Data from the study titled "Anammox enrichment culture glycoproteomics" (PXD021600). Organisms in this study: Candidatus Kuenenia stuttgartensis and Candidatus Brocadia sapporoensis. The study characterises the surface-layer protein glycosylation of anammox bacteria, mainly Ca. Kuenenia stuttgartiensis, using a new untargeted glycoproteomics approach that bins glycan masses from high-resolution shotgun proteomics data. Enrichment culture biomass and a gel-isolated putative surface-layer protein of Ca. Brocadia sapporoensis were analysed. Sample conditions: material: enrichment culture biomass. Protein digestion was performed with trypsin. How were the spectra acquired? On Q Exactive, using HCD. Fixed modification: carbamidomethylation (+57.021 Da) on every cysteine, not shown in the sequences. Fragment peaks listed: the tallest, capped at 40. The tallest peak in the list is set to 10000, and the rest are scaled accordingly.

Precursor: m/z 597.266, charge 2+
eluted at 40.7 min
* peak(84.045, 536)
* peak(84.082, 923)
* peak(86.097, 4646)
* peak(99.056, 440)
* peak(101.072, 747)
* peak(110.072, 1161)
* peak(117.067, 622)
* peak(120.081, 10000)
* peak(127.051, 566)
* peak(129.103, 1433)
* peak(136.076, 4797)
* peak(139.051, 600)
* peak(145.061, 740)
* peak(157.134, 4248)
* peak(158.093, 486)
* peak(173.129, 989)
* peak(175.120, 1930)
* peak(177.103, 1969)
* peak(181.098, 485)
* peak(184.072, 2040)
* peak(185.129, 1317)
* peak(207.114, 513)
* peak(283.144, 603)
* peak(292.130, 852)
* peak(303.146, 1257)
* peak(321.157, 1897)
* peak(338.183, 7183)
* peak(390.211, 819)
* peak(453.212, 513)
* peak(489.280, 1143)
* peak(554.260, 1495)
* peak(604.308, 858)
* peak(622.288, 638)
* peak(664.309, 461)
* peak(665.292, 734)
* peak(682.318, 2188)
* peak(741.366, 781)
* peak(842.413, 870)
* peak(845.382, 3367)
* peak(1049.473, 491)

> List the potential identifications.
GSGFYQTDYR
Chance of being right: 99%
Other contenders: none close

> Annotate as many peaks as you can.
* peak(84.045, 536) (immonium Q-NH3)
* peak(84.082, 923) (?)
* peak(86.097, 4646) (?)
* peak(99.056, 440) (?)
* peak(101.072, 747) (immonium Q)
* peak(110.072, 1161) (?)
* peak(117.067, 622) (a2)
* peak(120.081, 10000) (immonium F)
* peak(127.051, 566) (b2-H2O)
* peak(129.103, 1433) (?)
* peak(136.076, 4797) (immonium Y)
* peak(139.051, 600) (?)
* peak(145.061, 740) (b2)
* peak(157.134, 4248) (?)
* peak(158.093, 486) (y1-NH3)
* peak(173.129, 989) (?)
* peak(175.120, 1930) (y1)
* peak(177.103, 1969) (?)
* peak(181.098, 485) (?)
* peak(184.072, 2040) (b3-H2O)
* peak(185.129, 1317) (?)
* peak(207.114, 513) (?)
* peak(283.144, 603) (?)
* peak(292.130, 852) (internal YQ)
* peak(303.146, 1257) (?)
* peak(321.157, 1897) (y2-NH3)
* peak(338.183, 7183) (y2)
* peak(390.211, 819) (?)
* peak(453.212, 513) (y3)
* peak(489.280, 1143) (?)
* peak(554.260, 1495) (y4)
* peak(604.308, 858) (?)
* peak(622.288, 638) (?)
* peak(664.309, 461) (y5-H2O)
* peak(665.292, 734) (y5-NH3)
* peak(682.318, 2188) (y5)
* peak(741.366, 781) (?)
* peak(842.413, 870) (?)
* peak(845.382, 3367) (y6)
* peak(1049.473, 491) (y8)